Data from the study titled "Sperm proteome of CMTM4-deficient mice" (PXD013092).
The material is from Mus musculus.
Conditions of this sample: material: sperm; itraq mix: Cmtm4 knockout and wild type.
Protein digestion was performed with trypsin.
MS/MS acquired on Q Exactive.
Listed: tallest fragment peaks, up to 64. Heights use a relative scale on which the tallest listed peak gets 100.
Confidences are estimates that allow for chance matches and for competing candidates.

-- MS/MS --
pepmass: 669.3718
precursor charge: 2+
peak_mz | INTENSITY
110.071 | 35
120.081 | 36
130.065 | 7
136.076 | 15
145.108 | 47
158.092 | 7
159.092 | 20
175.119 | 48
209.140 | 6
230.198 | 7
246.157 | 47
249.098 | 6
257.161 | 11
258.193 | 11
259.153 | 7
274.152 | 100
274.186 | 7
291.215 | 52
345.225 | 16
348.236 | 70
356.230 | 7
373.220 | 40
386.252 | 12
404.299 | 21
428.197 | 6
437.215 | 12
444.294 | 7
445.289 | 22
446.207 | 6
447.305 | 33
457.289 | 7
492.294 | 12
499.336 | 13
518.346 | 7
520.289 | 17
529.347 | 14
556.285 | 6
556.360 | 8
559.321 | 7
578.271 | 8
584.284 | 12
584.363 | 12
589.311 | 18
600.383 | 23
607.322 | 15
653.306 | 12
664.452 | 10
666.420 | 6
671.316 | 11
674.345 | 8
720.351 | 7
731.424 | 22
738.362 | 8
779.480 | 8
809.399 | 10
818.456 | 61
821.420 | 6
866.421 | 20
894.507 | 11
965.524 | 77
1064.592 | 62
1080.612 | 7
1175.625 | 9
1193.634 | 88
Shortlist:
1. [+144.1021]-EVFSMAGVVVR	99%
Formula: C57[13C]3H100N15[15N]O16S; Monoisotopic mass: 1336.7295 Da; Mass error: -0.3 ppm; Intensity explained: 54%; Cleavages seen: 9 of 10; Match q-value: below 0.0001; Organism: Mus musculus; Observed mass: 1336.729 Da
What each peak is:
F immonium: 120.081
whole tag: 145.108
y1-NH3: 158.092
y1: 175.119
a1: 246.157
y2-NH3: 257.161
b1: 274.152
y2: 274.186
a2: 345.225
y3-NH3: 356.230
b2: 373.220
a3: 492.294
b3: 520.289
y5: 529.347
b4-H2O: 589.311
y6: 600.383
b4: 607.322
b5-H2O: 720.351
y7: 731.424
b5: 738.362
b6: 809.399
y8: 818.456
b7: 866.421
y9: 965.524
y10: 1064.592